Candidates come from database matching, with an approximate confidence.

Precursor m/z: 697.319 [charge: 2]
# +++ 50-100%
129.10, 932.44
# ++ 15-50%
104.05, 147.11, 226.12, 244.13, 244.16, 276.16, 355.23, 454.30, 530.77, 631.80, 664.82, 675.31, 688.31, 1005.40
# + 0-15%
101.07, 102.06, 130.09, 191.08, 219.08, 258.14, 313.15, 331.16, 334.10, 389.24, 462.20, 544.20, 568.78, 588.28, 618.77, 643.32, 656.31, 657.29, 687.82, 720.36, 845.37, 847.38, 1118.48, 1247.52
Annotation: y1+ +K at 147.11, y2+ +E at 276.16, y3+ +I at 389.24, y6+ +MAE at 720.36, y8+ +PD at 932.44, y9++ +K at 530.77, y10++ +D at 588.28, y11++ +S at 631.80, b2+ +MS at 219.08, b3+ +D at 334.10, b4+ +K at 462.20, b9+ at 1005.40, b10+ +I at 1118.48, b11+ +E at 1247.52, y1-H2O+ at 129.10, y1-NH3+ at 130.09, y2-H2O+ at 258.14, a2+ at 191.08, prec-H2O++ at 688.31, int(DK) at 244.13, int(SDK-H2O) at 313.15, int(SDK) at 331.16, int(PDMAE) at 544.20, int(PDMAEI) at 657.29, imm(E) at 102.06, imm(M) at 104.05
Possible identities:
#1 MSDKPDMAEIEK (prob. 99%)
Modified residues: none
Calculated mass: 1392.6265 Da
Share of listed intensity explained: 70%
Organism: Homo sapiens
Neutral mass: 1392.623 Da
Order not fixed by the main ion series: P5-D6, M7-E9

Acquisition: Sample origin: Homo sapiens. Conditions of this sample: material: cell line; strain: 59M. The enzyme used for digestion was trypsin. Precursors were fragmented using HCD.